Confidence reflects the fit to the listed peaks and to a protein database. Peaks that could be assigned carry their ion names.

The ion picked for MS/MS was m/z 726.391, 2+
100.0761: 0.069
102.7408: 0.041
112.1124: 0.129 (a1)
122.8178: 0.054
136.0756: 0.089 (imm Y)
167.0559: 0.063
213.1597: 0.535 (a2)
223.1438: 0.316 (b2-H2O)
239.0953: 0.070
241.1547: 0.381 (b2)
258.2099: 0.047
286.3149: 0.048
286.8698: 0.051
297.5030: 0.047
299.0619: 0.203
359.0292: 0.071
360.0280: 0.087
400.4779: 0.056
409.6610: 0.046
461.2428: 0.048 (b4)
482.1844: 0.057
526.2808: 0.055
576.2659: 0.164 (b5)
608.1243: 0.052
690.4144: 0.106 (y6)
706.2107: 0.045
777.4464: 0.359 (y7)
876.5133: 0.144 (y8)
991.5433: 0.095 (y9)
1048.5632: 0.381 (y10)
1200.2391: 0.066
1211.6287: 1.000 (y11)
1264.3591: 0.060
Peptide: [Delta:H(2)C(2)]-ITYGDVSTSITLR 0.85
Modified residues: an acetaldehyde adduct on the N-terminus | Explained intensity: 74% | Backbone bonds with an ion: 6 of 12 | From protein: Uncharacterized protein (NVIE_016740, A0A060HS03) | Position in protein: 698-710

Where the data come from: Sample origin: Nitrososphaera viennensis EN76. Digestion protease: trypsin. MS instrument: Q Exactive HF. Fragment m/z values are singly charged equivalents where a charge could be assigned, and as recorded otherwise.